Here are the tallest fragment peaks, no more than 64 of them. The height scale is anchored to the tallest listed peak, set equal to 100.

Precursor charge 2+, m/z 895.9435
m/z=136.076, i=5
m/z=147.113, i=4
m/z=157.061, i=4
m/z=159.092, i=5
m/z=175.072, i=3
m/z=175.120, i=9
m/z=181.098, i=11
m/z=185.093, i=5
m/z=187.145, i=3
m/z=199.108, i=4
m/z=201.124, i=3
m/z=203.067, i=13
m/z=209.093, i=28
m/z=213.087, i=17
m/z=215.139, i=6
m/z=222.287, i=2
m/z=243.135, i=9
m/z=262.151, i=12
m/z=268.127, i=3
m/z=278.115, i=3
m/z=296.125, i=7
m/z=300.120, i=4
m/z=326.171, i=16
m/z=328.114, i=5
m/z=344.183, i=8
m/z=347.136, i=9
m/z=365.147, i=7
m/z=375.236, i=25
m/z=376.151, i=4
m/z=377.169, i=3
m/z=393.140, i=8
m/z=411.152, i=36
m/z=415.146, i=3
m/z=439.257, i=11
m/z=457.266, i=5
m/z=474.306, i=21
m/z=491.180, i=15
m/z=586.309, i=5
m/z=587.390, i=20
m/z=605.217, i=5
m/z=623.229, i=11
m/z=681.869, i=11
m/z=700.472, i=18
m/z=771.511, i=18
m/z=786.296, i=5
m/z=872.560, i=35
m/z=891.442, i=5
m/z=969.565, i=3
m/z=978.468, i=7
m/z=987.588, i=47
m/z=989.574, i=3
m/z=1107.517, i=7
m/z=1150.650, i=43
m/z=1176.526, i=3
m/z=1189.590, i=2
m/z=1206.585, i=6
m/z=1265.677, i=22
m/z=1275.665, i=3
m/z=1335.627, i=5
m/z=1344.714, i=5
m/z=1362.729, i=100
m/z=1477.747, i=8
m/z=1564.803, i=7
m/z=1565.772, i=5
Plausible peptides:
1. EPSDPDYDTALLVLSR: secure
Modifications: none | Elemental formula: C78H123N19O29 | Intensity explained: 77% | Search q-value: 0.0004 | Protein match: Uncharacterized protein (SMACR_06085, A0A8S8ZPP3) | Organism: Sordaria macrospora | Residues whose order the peaks leave open: E1-P2
Fragment assignments:
- imm(Y), 136.076
- int. SD-CO, 175.072
- y1, 175.120
- int. PS, 185.093
- a2, 199.108
- int. LS, 201.124
- int. SD, 203.067
- b2-H2O, 209.093
- int. DP, 213.087
- y2, 262.151
- b3-H2O, 296.125
- int. PSD, 300.120
- int. DPD, 328.114
- y3, 375.236
- int. PDY, 376.151
- b4-H2O, 411.152
- int. SDPD, 415.146
- y4, 474.306
- int. DPDY, 491.180
- y5, 587.390
- b6-H2O, 623.229
- y12²⁺, 681.869
- y6, 700.472
- y7, 771.511
- b7-H2O, 786.296
- y8, 872.560
- y9, 987.588
- y10, 1150.650
- y11, 1265.677
- y12-H2O, 1344.714
- y12, 1362.729
- y13, 1477.747
- y14, 1564.803

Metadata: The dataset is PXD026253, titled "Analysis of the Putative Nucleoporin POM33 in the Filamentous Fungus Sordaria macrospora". Source species: Sordaria macrospora. Conditions of this sample: material: mycelium; medium: biomalt maize medium (BMM), liquid; time: 3 days growth; extract: anti-TagRFP-T pulldown, in-gel tryptic digest. Protease: trypsin. The instrument used was Q Exactive HF. Where isotope peaks gave a fragment's charge, it was converted to its singly charged m/z.